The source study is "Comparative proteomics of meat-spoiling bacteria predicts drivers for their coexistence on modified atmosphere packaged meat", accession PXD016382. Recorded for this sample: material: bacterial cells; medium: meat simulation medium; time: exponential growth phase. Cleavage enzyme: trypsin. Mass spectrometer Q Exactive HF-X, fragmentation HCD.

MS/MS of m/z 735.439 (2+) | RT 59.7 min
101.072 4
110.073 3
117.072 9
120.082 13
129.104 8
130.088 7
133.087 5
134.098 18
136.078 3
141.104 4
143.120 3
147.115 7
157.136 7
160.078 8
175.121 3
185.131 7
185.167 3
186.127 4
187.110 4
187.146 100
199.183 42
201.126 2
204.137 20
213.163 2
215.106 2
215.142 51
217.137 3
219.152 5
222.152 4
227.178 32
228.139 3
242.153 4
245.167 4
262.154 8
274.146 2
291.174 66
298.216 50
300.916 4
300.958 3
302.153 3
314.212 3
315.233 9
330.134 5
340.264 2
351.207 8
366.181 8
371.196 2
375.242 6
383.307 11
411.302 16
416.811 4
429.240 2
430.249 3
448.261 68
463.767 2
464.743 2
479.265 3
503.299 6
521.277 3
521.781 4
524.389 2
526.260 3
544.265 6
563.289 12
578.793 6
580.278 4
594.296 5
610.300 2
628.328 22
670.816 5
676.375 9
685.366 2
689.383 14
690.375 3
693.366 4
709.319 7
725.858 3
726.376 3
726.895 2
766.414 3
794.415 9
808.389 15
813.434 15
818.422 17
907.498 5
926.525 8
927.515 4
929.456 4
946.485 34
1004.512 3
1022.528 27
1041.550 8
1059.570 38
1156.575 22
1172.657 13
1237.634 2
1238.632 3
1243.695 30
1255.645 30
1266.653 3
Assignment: LIAIIQEWQLSR
Est. probability: 99%
Mods: none
Elemental formula: C68H112N18O18
Theoretical neutral mass: 1468.8402 Da
Explained intensity: 31%
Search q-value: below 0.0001
Peaks accounted for: 101.072 = imm(Q); 175.121 = y1; 199.183 = a2; 227.178 = b2; 262.154 = y2; 298.216 = b3; 371.196 = IQE internal; 375.242 = y3; 383.307 = a4; 411.302 = b4; 464.743 = y7-H2O^2; 503.299 = y4; 521.781 = y8-NH3^2; 524.389 = b5; 689.383 = y5; 818.422 = y6; 929.456 = y7-NH3; 946.485 = y7; 1059.570 = y8; 1172.657 = y9; 1243.695 = y10